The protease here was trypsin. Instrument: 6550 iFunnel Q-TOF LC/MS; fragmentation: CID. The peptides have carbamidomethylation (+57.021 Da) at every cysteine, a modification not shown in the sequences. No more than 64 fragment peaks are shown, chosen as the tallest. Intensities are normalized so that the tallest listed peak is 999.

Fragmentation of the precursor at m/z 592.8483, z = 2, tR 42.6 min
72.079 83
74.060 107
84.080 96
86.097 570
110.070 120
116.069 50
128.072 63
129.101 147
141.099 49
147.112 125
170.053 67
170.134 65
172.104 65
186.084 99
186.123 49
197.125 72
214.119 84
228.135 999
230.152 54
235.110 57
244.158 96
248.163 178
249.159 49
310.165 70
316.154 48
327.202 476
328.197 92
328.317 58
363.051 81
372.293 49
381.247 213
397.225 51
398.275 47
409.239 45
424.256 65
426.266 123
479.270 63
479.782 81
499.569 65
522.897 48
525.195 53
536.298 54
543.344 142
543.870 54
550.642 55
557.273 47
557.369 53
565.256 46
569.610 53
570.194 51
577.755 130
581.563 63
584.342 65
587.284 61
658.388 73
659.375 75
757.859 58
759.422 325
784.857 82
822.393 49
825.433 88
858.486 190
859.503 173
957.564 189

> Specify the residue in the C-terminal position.
K = lysine.

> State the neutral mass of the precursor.
That works out to 1183.682 Da: (m/z − 1.00728) × 2.

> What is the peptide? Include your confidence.
#1 INVVTDPVVTK [very high]

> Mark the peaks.
72.079 immonium V | 74.060 immonium T | 84.080 immonium K-NH3 | 86.097 immonium L/I | 129.101 y1-H2O | 147.112 y1 | 186.123 int. NV-CO | 214.119 int. NV | 228.135 b2 | 230.152 y2-H2O | 248.163 y2 | 327.202 b3 | 398.275 a4 | 409.239 b4-NH3 | 426.266 b4 | 536.298 y10++ | 543.344 y5 | 584.342 prec-NH3++ | 658.388 y6 | 759.422 y7 | 858.486 y8 | 957.564 y9

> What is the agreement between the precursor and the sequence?
Against the calculated m/z of 592.8479, the error is +0.7 ppm.

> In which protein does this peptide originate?
Mitochondrial import inner membrane translocase subunit TIM44 (L484_005019, W9RRU8, Morus notabilis), residues 276 to 286.

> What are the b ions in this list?
b2, b3 and b4.